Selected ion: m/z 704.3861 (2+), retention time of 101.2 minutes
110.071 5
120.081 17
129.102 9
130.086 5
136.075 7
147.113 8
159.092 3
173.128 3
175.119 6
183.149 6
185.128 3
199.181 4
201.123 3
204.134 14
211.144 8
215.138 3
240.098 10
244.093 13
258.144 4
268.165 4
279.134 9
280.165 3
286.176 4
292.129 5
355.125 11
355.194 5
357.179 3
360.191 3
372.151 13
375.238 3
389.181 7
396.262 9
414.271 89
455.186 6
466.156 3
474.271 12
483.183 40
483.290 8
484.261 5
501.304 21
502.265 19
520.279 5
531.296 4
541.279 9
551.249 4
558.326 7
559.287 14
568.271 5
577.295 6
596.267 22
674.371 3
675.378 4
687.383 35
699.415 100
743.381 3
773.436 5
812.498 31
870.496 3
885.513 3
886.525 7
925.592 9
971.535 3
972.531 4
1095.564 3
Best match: (-17.03)-QQDQLLPNLTVR
Probability correct: 99%
Molecular formula: C61H102N18O20
Backbone bonds with an ion: 7 of 11
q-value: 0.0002
Protein match: ATP-binding cassette sub-family G member 8 (Abcg8, P58428)
Location: 175-186
Protein's organism: Rattus norvegicus
Order not fixed by the main ion series: Q1-Q2, P7-L9, T10-V11
Ion assignments:
110.071 5 unknown
120.081 17 unknown
129.102 9 unknown
130.086 5 unknown
136.075 7 unknown
147.113 8 unknown
159.092 3 unknown
173.128 3 unknown
175.119 6 y1
183.149 6 unknown
185.128 3 unknown
199.181 4 unknown
201.123 3 unknown
204.134 14 unknown
211.144 8 unknown
215.138 3 unknown
240.098 10 b2
244.093 13 unknown
258.144 4 unknown
268.165 4 unknown
279.134 9 unknown
280.165 3 unknown
286.176 4 unknown
292.129 5 unknown
355.125 11 b3
355.194 5 unknown
357.179 3 internal DQL
360.191 3 unknown
372.151 13 internal QDQ
375.238 3 y3
389.181 7 unknown
396.262 9 unknown
414.271 89 unknown
455.186 6 a4
466.156 3 b4-NH3
474.271 12 unknown
483.183 40 b4
483.290 8 unknown
484.261 5 unknown
501.304 21 unknown
502.265 19 unknown
520.279 5 unknown
531.296 4 unknown
541.279 9 unknown
551.249 4 unknown
558.326 7 unknown
559.287 14 unknown
568.271 5 a5
577.295 6 unknown
596.267 22 b5
674.371 3 unknown
675.378 4 unknown
687.383 35 unknown
699.415 100 y6
743.381 3 unknown
773.436 5 unknown
812.498 31 y7
870.496 3 unknown
885.513 3 unknown
886.525 7 unknown
925.592 9 unknown
971.535 3 unknown
972.531 4 unknown
1095.564 3 unknown

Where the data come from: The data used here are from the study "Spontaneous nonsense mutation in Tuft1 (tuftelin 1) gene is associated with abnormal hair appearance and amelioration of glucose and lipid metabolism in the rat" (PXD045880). The biological source of the sample is Rattus norvegicus. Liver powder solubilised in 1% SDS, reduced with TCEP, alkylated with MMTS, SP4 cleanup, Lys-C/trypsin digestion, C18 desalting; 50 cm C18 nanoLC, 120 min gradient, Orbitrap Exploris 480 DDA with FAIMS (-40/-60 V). Conditions of this sample: strain: BXH6 recombinant inbred; material: liver; genotype: wild type. For digestion, trypsin was used. Precursors were fragmented using HCD; instrument: Orbitrap Exploris 480.